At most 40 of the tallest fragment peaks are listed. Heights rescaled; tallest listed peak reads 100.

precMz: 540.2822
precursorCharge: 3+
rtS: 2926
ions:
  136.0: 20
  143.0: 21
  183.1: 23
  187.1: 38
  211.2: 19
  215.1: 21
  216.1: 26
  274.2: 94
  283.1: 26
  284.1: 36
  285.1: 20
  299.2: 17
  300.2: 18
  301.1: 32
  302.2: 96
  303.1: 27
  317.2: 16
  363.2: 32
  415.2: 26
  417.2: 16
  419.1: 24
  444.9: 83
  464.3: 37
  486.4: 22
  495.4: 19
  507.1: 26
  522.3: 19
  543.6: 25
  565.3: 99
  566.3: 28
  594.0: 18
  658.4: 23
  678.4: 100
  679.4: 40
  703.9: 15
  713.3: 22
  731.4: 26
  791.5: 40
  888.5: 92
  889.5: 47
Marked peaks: 363.2 [y3]; 464.3 [y4]; 565.3 [y5]; 678.4 [y6]; 791.5 [y7]; 888.5 [y8]; 444.9 [y8^2+]; 495.4 [y9^2+]; 302.2 [b2]; 415.2 [b3]; 731.4 [b6]; 486.4 [y9-18^2+]; 594.0 [y11-18^2+]; 284.1 [b2-18]; 713.3 [b6-18]; 274.2 [a2]; 566.3 [y5 isotope]; 889.5 [y8 isotope]
Proposed peptides:
#1 DWLTNTPLITTTDK	near certain
Modifications: none | Mass error: -0.1 ppm | Matched intensity: 64% | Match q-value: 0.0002 | Residues the ladder does not order: D1-W2, T4-N5, T12-K14

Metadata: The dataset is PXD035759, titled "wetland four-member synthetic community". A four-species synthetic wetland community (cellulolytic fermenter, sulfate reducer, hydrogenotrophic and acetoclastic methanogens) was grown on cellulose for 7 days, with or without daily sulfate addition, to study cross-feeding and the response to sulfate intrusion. Sample details: organism: Ruminiclostridium cellulolyticum + Desulfovibrio vulgaris + Methanospirillum hungatei + Methanosaeta concilii; strain: H10 + Hildenborough + JF-1 + GP6; material: cells (quad-culture cell pellet); medium: modified VM medium with 10 g/L cellulose. Protein cleavage by trypsin. Recorded with HCD fragmentation (instrument: LTQ Orbitrap Elite). Fragments were measured at unit resolution, so match them within 0.5 m/z.